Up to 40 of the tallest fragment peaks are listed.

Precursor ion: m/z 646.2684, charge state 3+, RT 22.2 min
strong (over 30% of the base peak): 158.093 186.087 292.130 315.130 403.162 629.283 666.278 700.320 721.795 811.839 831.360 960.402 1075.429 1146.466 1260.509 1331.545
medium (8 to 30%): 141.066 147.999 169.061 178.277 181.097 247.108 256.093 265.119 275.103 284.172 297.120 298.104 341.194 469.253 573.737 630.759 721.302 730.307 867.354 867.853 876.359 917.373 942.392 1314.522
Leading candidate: NAEYQANADEMAC[+57.0215]QGHK
ID confidence: secure, 99%
Other candidates: none
Modifications: carbamidomethylation on C13 | Elemental formula: C77H117N25O30S2 | Mass error: -0.3 ppm | Bond coverage: 14 of 16 | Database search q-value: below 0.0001 | Measured neutral mass: 1935.783 Da | Residues the ladder does not order: N1-A2, H16-K17
Explained peaks: 284.17: y(2) | 341.19: y(3) | 469.25: y(4) | 629.28: y(5) | 700.32: y(6) | 831.36: y(7) | 960.40: y(8) | 1075.43: y(9) | 1146.47: y(10) | 573.74: y(10)++ | 1260.51: y(11) | 630.76: y(11)++ | 1331.55: y(12) | 666.28: y(12)++ | 730.31: y(13)++ | 811.84: y(14)++ | 876.36: y(15)++ | 186.09: b(2) | 315.13: b(3) | 942.39: y(8)-H2O | 1314.52: y(12)-NH3 | 721.30: y(13)-H2O++ | 721.80: y(13)-NH3++ | 867.35: y(15)-H2O++ | 867.85: y(15)-NH3++ | 169.06: b(2)-NH3 | 297.12: b(3)-H2O | 298.10: b(3)-NH3 | 158.09: a(2) | 292.13: internal YQ

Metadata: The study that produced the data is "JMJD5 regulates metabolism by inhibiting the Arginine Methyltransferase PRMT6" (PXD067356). The study covers Homo sapiens and Mus musculus. Conditions of this sample: genotype: JMJD5 wild type. Digestion: trypsin. The spectra come from Orbitrap Fusion Lumos, and fragmentation was by HCD.